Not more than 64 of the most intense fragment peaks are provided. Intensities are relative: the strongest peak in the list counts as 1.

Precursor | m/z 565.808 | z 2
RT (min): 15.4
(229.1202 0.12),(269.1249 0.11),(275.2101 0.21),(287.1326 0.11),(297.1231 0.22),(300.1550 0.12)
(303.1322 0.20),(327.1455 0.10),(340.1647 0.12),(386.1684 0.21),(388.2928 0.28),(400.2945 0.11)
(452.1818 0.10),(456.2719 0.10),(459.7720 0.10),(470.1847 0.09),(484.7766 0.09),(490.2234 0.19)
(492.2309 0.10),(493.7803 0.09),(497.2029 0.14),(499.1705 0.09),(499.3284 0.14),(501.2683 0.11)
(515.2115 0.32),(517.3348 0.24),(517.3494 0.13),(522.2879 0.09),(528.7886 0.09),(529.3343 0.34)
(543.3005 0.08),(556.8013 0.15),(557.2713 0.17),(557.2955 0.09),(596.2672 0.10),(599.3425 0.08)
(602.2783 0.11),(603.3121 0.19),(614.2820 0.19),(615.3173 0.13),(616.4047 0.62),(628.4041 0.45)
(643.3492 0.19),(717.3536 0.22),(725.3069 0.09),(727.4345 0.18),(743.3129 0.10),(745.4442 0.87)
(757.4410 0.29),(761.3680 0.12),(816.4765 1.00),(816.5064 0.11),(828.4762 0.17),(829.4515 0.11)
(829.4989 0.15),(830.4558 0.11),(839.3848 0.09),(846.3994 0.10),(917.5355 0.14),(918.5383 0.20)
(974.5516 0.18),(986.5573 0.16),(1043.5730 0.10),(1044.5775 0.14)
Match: QEQELDIKK - 0.90
Molecular formula: C48H83N13O18
Calculated mass: 1129.5979 Da
Protein: SH2/SH3 adapter protein NCK1 (NCK1, P16333)
Taxon: Homo sapiens
Observed mass: 1129.601 Da
Fragment matches: 275.2101: y2 | 386.1684: b3 | 388.2928: y3 | 497.2029: b4-18 | 515.2115: b4 | 556.8013: precursor-18^2 | 557.2955: precursor-17^2 | 616.4047: y5 | 725.3069: b6-18 | 727.4345: y6-18 | 745.4442: y6 | 839.3848: b7-17

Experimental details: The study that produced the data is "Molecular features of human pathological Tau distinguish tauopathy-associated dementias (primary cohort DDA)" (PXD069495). Sample origin: Homo sapiens. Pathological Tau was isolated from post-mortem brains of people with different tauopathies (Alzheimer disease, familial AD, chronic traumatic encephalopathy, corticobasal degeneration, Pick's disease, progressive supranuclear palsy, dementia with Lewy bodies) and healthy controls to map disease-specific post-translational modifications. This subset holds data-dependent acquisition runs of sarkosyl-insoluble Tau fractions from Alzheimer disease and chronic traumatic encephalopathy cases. Digestion: trypsin. The experiment used timsTOF Pro as its mass spectrometer.